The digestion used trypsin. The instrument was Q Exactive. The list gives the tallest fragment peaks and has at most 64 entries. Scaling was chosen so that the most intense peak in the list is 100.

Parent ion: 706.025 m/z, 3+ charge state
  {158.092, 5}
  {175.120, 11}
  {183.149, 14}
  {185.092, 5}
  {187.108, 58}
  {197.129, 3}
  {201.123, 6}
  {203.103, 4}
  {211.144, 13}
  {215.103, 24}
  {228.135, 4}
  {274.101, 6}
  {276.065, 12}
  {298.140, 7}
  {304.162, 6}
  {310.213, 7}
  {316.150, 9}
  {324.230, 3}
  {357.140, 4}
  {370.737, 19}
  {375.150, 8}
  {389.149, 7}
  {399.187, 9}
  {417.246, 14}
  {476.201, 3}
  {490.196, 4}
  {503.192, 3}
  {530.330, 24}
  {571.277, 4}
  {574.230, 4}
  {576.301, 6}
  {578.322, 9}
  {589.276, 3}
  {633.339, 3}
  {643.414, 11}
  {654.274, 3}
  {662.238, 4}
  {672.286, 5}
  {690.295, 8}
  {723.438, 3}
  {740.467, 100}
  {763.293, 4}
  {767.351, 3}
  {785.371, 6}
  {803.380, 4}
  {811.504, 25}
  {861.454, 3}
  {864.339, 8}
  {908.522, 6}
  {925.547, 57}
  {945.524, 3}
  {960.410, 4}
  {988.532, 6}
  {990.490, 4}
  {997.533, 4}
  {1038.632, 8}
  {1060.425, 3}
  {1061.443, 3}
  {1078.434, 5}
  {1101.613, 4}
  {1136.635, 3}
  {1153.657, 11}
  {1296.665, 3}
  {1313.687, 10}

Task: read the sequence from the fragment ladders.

The precursor ion at m/z 706.025 carries charge 3+, so its neutral mass is 2115.053 Da.

y series from the C-terminal end, starting value H2O + H+ (19.018):
y1 175.120: +156.102 = R
y2 304.162: +129.042 = E
y3 417.246: +113.084 = L/I
y4 530.330: +113.084 = L/I
y5 643.414: +113.084 = L/I
y6 740.467: +97.053 = P
y7 811.504: +71.037 = A
y8 925.547: +114.043 = N
y9 1038.632: +113.085 = L/I
y10 1153.657: +115.025 = D
y11 1313.687: +160.030 = C(+57.02)
Remainder from the last y ion to MH+: 802.37 = a gap of unknown composition

b series, read from the N-terminus, beginning at a proton (1.007):
b2 215.103: +214.096 = tentatively D + V, order unknown
b3 316.150: +101.047 = T
b(n) 690.295: +374.145 = a gap of unknown composition
b(n) 803.380: +113.085 = L/I
b(n) 1078.434: +275.054 = tentatively C(+57.02) + D, order unknown

So far the sequence reads (214.096 Da)T(374.145 Da)LC[Carbamidomethyl]DLNAPLLLER, with masses in place of the unread parts. I and L are not distinguished.

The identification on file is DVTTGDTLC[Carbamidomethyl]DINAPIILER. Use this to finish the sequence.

Gap 214.096 -> DV (214.095)
Gap 374.145 -> TGDT (374.144)
Whole peptide: calculated 2115.052 Da, measured 2115.053.

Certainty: very high
What each peak is: y1-NH3 = 158.09, y1 = 175.12, int(PI-CO) = 183.15, int(TT-H2O) = 185.09, a2 = 187.11, int(VT) = 201.12, int(TT) = 203.10, int(PI) = 211.14, b2 = 215.10, int(IN) = 228.14, int(TGD) = 274.10, int(C[Carbamidomethyl]D) = 276.07, b3-H2O = 298.14, y2 = 304.16, b3 = 316.15, int(PII) = 324.23, y6^2+ = 370.74, int(TTGD) = 375.15, int(LC[Carbamidomethyl]D) = 389.15, b4-H2O = 399.19, y3 = 417.25, int(DTLC[Carbamidomethyl]) = 490.20, int(C[Carbamidomethyl]DIN) = 503.19, y4 = 530.33, y5 = 643.41, b7-H2O = 672.29, b7 = 690.30, y6-NH3 = 723.44, y6 = 740.47, b8-H2O = 785.37, b8 = 803.38, y7 = 811.50, y8-NH3 = 908.52, y8 = 925.55, y9 = 1038.63, b10-H2O = 1060.43, b10-H2O M+1 = 1061.44, b10 = 1078.43, y10-NH3 = 1136.64, y10 = 1153.66, y11-NH3 = 1296.67, y11 = 1313.69